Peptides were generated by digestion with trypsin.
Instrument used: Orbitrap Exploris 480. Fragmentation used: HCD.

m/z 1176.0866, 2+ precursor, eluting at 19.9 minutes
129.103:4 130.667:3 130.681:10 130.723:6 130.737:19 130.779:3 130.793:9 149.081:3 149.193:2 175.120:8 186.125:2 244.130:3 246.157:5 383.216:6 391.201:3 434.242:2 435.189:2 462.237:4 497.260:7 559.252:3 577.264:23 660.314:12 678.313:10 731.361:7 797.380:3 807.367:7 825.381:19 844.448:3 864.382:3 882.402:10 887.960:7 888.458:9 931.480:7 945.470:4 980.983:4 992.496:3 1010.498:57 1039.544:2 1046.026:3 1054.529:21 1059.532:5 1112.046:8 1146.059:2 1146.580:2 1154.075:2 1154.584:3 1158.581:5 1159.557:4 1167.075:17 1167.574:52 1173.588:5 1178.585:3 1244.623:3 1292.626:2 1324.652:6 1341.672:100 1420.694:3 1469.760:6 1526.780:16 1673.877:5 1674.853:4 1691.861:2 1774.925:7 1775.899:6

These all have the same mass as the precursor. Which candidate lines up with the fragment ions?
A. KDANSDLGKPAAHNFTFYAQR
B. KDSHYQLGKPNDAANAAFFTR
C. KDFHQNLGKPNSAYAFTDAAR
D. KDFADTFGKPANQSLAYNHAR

Option D: KDFADTFGKPANQSLAYNHAR.

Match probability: 99%
Identified fragments: y1 = 175.120 | y2 = 246.157 | y3 = 383.216 | y4 = 497.260 | y5 = 660.314 | y6 = 731.361 | y7 = 844.448 | y8 = 931.480 | y9 = 1059.532 | y10 = 1173.588 | y11 = 1244.623 | y12 = 1341.672 | y13 = 1469.760 | y14 = 1526.780 | y15 = 1673.877 | y16 = 1774.925 | y16++ = 887.960 | y17++ = 945.470 | y18++ = 980.983 | y19++ = 1054.529 | y20++ = 1112.046 | b2 = 244.130 | b3 = 391.201 | b4 = 462.237 | b5 = 577.264 | b6 = 678.313 | b7 = 825.381 | b8 = 882.402 | b9 = 1010.498 | b11 = 1178.585 | b12 = 1292.626 | b13 = 1420.694 | b16 = 1691.861 | y12-NH3 = 1324.652 | y19-NH3++ = 1046.026 | b5-H2O = 559.252 | b7-H2O = 807.367 | b8-H2O = 864.382 | b9-H2O = 992.496 | a4 = 434.242 | prec-H2O++ = 1167.075 | prec-NH3++ = 1167.574 | GK internal = 186.125 | FADT internal = 435.189 | y16++ M+1 = 888.458